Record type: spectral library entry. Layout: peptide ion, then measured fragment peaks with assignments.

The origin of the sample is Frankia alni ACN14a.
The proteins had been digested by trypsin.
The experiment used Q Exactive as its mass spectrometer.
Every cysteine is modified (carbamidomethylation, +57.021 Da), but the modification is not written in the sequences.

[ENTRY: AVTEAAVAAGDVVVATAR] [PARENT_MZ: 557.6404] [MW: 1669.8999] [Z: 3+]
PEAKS
(120.0810,17%)
(129.1024,18%)
(130.0863,13%)
(143.1180,42%) a2
(147.1131,17%)
(171.1130,30%) b2
(171.1490,17%)
(175.1192,28%) y1
(191.1176,11%)
(227.1026,10%)
(231.0974,10%) internal-TE
(242.1500,8%) internal-AAV
(244.0916,10%) internal-AGD
(302.1348,13%) internal-TEA
(315.1287,9%) internal-AAGD
(347.2041,20%) y3
(357.1885,16%)
(373.1732,9%) internal-TEAA
(418.2406,61%) y4
(420.7012,12%)
(454.2341,10%) b5-H2O
(472.2410,15%) b5
(517.3101,100%) y5
(525.2673,19%) b6-H2O
(543.2779,27%) b6
(596.3018,8%)
(614.3152,8%)
(616.3783,79%) y6
(624.3402,9%) b7-H2O
(642.3461,17%) b7
(648.8310,35%)
(662.3965,10%)
(705.3732,22%)
(713.3861,9%) b8
(715.4462,15%) y7
(726.9184,14%)
(784.4203,9%) b9
(887.4955,23%) y9
(958.5269,14%) y10
(1029.5691,17%) y11
$$$$
How sure: almost certain, 99%

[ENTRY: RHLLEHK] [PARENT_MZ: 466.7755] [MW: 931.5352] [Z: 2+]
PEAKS
(84.0816,40%) imm. K-NH3
(91.0578,7%)
(94.3103,5%)
(110.0717,74%) imm. H
(112.0873,5%) imm. R-NH3
(118.9100,5%)
(129.1023,100%) y1-H2O
(129.1124,8%) a1
(130.0866,24%) y1-NH3
(136.0761,10%)
(147.1127,28%) y1
(156.0767,10%)
(157.1088,6%)
(169.0531,7%)
(175.1193,18%)
(216.6285,7%)
(266.1613,21%) y2-H2O
(284.1718,19%) y2
(292.1631,7%)
(298.2802,6%)
(361.0266,23%)
(363.0242,56%)
(379.7243,6%) y6-H2O++
(384.7263,9%)
(393.7231,15%) b6++
(402.7266,8%)
(416.2623,8%)
(433.0849,21%)
(457.7670,35%) prec-H2O++
(520.3373,6%) b4
(621.3823,9%) a5
(640.3547,39%)
(649.3751,57%) b5
(758.4391,6%) y6-H2O
(786.4357,9%) b6
(804.4528,17%)
$$$$
How sure: highly likely, 85%

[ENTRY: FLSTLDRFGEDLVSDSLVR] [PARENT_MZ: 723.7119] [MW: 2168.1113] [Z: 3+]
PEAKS
(171.1128,22%)
(175.1190,22%) y1
(201.1236,6%) internal-LS
(233.1647,64%) a2
(242.1499,11%)
(261.1595,19%) b2
(313.1880,6%)
(474.3043,27%) y4
(589.3325,7%) y5
(676.3624,42%) y6
(686.3331,7%)
(687.3339,7%)
(746.8911,13%) y13++
(775.4311,21%) y7
(804.4065,9%) y14++
(818.3727,9%)
(819.3737,12%)
(860.9484,9%) y15++
(888.5176,12%) y8
(911.4705,13%) y16++
(918.4191,7%)
(919.4198,18%)
(920.4224,28%)
(936.9802,8%)
(945.9814,8%) y17-H2O++
(954.9887,100%) y17++
(1011.5279,11%) y18++
(1021.4595,17%)
(1032.5094,10%)
(1033.5096,17%)
(1034.5076,21%)
(1104.5474,8%)
(1105.5469,10%)
(1134.5568,8%)
(1160.5634,7%)
(1161.5691,20%)
(1162.5679,35%)
(1275.6530,14%)
(1281.6136,13%) b11
(1435.6681,8%)
$$$$
How sure: almost certain, 99%